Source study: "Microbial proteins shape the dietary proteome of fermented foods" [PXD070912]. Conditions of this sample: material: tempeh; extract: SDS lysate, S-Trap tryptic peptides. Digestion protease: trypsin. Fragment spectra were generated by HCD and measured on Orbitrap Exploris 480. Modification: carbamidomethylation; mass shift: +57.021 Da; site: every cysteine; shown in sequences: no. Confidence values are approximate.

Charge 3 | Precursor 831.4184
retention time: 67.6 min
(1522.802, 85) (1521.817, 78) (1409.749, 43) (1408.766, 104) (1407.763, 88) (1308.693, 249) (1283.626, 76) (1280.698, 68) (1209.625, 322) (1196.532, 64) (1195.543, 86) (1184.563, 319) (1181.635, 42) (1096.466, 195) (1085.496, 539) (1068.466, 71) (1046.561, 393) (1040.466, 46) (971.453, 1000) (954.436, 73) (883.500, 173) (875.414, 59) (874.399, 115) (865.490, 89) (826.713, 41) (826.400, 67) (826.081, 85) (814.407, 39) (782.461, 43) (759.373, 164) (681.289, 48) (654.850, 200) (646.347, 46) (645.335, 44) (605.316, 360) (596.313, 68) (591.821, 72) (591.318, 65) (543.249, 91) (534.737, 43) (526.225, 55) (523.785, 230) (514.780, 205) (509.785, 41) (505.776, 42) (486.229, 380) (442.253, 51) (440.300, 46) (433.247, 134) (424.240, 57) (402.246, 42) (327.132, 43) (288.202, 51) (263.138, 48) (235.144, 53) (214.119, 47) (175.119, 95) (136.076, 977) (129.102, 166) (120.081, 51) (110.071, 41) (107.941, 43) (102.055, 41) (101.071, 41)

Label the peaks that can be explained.
175.119 y1 +R; 288.202 y2 +L; 402.246 y3 +N; 645.335 y5 +NE; 759.373 y6 +N; 874.399 y7 +D; 971.453 y8 +P; 486.229 y8^2; 1085.496 y9 +N; 543.249 y9^2; 1184.563 y10 +V; 1283.626 y11 +V; 440.300 b4; 883.500 b9; 442.253 b9^2; 1046.561 b10 +Y; 523.785 b10^2; 1209.625 b11 +Y; 605.316 b11^2; 1308.693 b12 +V; 654.850 b12^2; 1407.763 b13 +V; 1521.817 b14 +N; 1068.466 y9-17; 534.737 y9-17^2; 865.490 b9-18; 433.247 b9-18^2; 514.780 b10-18^2; 596.313 b11-18^2; 1181.635 a11; 1280.698 a12; 214.119 internal-VN; 235.144 internal-YV-28; 263.138 internal-YV; 327.132 internal-YY; 102.055 immonium E; 136.076 immonium Y; 1408.766 b13 13C

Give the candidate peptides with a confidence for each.
  ALRVPSGTTYYVVNPDNNENLR: 99%

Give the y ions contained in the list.
y1, y2, y3, y5, y6, y7, y8, y9, y10 and y11.

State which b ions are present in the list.
b4, b9, b10, b11, b12, b13 and b14.

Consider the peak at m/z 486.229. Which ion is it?
m/z 486.229 is identified as y8^2, representing the last 8 residues (PDNNENLR), charge 2+.

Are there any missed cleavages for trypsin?
Count: 1. Location: after R3.